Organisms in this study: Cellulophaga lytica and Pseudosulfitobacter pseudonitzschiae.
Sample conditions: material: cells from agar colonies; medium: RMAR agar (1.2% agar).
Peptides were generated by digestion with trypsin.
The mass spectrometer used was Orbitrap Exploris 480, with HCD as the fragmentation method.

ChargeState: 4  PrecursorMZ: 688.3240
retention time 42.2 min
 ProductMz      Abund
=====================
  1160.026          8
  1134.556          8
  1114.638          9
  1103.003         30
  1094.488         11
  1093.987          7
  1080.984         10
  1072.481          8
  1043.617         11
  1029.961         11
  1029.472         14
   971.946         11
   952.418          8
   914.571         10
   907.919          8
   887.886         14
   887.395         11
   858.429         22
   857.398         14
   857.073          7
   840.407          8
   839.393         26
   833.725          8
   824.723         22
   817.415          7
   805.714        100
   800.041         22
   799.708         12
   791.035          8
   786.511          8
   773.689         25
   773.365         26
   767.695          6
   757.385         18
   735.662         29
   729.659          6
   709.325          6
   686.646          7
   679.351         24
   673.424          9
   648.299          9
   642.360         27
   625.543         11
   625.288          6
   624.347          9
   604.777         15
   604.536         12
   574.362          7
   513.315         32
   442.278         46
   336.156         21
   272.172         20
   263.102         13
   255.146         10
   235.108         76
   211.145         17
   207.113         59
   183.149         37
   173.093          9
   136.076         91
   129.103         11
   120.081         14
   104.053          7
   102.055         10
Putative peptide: YATPIFDGATLEQINGYTDEAGIPR plus a potassium ion in place of a proton (+37.956 Da), site not determined, probability 0.90
Species: Cellulophaga lytica
Neutral mass: 2749.267 Da
Annotation: 102.055 = E immonium | 120.081 = F immonium | 136.076 = Y immonium | 173.093 = internal AT | 183.149 = internal PI-CO | 207.113 = a2 | 211.145 = internal PI | 235.108 = b2 | 255.146 = y2-NH3 | 263.102 = internal FD | 272.172 = y2 | 336.156 = b3 | 442.278 = y4 | 513.315 = y5 | 604.536 = y22^4+ | 624.347 = y6-H2O | 642.360 = y6 | 757.385 = y7 | 857.398 = y15^2+ | 858.429 = y8 | 907.919 = y16^2+ | 971.946 = y18^2+ | 1029.472 = y19^2+ | 1093.987 = y20-H2O^2+ | 1094.488 = y20-NH3^2+ | 1103.003 = y20^2+